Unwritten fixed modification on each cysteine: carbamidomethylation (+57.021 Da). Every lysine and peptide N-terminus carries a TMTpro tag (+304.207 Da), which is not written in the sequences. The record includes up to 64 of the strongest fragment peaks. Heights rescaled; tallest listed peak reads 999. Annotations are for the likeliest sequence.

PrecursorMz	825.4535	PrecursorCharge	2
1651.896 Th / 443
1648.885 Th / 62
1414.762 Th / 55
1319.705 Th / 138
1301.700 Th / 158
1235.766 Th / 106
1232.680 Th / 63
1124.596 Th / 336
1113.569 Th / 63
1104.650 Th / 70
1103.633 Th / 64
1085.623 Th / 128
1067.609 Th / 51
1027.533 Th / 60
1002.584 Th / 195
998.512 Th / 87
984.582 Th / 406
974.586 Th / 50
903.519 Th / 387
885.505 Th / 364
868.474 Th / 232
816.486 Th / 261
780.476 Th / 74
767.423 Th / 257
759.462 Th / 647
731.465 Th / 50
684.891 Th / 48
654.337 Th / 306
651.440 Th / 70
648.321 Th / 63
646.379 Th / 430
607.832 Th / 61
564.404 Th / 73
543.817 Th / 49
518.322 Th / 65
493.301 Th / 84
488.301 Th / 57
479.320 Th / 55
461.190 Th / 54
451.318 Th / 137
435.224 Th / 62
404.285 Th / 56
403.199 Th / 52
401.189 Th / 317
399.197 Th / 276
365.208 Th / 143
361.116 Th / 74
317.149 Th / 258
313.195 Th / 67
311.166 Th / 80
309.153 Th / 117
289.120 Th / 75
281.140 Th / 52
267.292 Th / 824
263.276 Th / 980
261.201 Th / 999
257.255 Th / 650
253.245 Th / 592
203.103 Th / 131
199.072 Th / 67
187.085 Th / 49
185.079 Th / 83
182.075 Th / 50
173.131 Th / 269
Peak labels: 404.29 = b1, 518.32 = b2, 646.38 = b3, 648.32 = y6, 731.47 = a4, 759.46 = b4, 816.49 = b5, 885.51 = b6-H2O, 903.52 = b6, 974.59 = a7, 984.58 = b7-H2O, 1002.58 = b7, 1085.62 = b8-H2O, 1103.63 = b8, 1232.68 = b9, 1301.70 = b10-H2O, 1319.71 = b10, 1414.76 = b11-H2O
Best match: VNQIGSVTESIQA - 50%; VNQIGSVTESLQA - 50%
Neutral mass: 1648.892 Da

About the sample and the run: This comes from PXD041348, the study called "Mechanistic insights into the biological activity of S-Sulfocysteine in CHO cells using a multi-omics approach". Sample organism: Cricetulus griseus. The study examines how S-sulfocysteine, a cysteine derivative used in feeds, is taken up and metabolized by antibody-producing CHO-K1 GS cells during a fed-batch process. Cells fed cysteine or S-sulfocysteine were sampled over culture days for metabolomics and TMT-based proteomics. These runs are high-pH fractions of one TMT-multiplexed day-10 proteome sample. Sample conditions: run type: fraction series; strain: CHO-K1 GS; material: cells; extract: tryptic peptides, high pH reversed-phase fraction; fraction: fraction 2. The protease here was trypsin. The instrument in this experiment was timsTOF Pro.